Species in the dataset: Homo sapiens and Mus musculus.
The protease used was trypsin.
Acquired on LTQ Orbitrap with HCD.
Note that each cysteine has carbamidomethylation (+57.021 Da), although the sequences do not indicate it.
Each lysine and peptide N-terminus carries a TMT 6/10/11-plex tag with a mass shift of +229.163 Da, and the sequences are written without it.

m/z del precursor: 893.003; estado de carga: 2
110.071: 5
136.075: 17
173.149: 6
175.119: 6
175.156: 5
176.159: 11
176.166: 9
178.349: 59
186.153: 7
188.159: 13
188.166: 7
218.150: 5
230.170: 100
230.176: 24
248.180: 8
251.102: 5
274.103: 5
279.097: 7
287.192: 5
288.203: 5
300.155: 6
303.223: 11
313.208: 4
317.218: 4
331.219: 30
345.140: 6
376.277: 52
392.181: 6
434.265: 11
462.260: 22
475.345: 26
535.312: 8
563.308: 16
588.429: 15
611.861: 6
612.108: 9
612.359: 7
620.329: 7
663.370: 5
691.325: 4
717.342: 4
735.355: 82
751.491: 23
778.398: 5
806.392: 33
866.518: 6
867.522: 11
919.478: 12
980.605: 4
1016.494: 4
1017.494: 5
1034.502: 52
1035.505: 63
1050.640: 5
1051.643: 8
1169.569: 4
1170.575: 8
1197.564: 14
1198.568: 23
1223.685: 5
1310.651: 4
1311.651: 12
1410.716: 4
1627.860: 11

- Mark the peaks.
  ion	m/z
tag ion	230.17
b5+	735.36
b8+ M+1	1035.51
y1+	376.28
b8+	1034.50
b6+	806.39
b1+	331.22
y2+	475.35
y4+	751.49
b2+	462.26
immonium Y	136.08
b3+	563.31
y3+	588.43
b9+	1197.56
b7+	919.48
a1+	303.22
a2+	434.27
a3+	535.31
internal DY	279.10
b4+	620.33
internal TGDA	345.14
y5+	866.52
internal IDY	392.18
internal DAI	300.16
y7+	1050.64
internal TGD	274.10
a6+	778.40
internal DY-CO	251.10
b10+	1310.65
a9+	1169.57
b5-H2O+	717.34
b8-H2O+	1016.49

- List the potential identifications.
  TMTGDAIDYLVK 90%

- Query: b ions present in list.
  b1, b2, b3, b4, b5, b6, b7, b8, b9 and b10.

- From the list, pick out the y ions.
  y1, y2, y3, y4, y5 and y7.

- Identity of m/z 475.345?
  At m/z 475.345: y2+, corresponding to the last 2 residues (VK), charge 1+.

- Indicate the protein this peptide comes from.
  Collagen alpha-1(XII) chain (COL12A1, Q99715, Homo sapiens), residues 217 to 228 (shared; other genes: 1).